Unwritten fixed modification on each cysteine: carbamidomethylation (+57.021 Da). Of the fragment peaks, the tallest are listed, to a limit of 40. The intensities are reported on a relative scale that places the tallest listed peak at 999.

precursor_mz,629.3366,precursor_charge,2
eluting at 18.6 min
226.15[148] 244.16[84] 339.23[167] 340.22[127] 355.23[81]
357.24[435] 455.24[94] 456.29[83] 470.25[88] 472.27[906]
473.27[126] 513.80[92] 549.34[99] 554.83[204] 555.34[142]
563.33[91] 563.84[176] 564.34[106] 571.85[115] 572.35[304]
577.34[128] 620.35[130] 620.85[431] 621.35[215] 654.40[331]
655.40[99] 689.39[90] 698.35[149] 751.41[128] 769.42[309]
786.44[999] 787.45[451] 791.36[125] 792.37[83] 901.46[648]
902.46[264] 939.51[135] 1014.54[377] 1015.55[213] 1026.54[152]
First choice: DKIDPEKLSVN
Confidence in the match: confident
Calculated mass: 1256.6612 Da | Species: Homo sapiens | Measured neutral mass: 1256.659 Da
Explained peaks: 689.39 [y6], 786.44 [y7], 901.46 [y8], 1014.54 [y9], 571.85 [y10++], 244.16 [b2], 357.24 [b3], 472.27 [b4], 698.35 [b6], 939.51 [b8], 470.25 [b8++], 1026.54 [b9], 513.80 [b9++], 769.42 [y7-NH3], 226.15 [b2-H2O], 339.23 [b3-H2O], 455.24 [b4-NH3], 620.35 [precursor-H2O++], 473.27 [b4 isotope], 787.45 [y7 isotope], 902.46 [y8 isotope], 1015.55 [y9 isotope]

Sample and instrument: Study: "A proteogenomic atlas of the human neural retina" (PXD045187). Taxonomy: Homo sapiens. Recorded for this sample: material: neural retina; clinical group: healthy (no visual impairment). The peptides result from digestion with chymotrypsin. Note that the instrument was timsTOF Pro 2. MS2 resolution: low (0.5 m/z tolerance).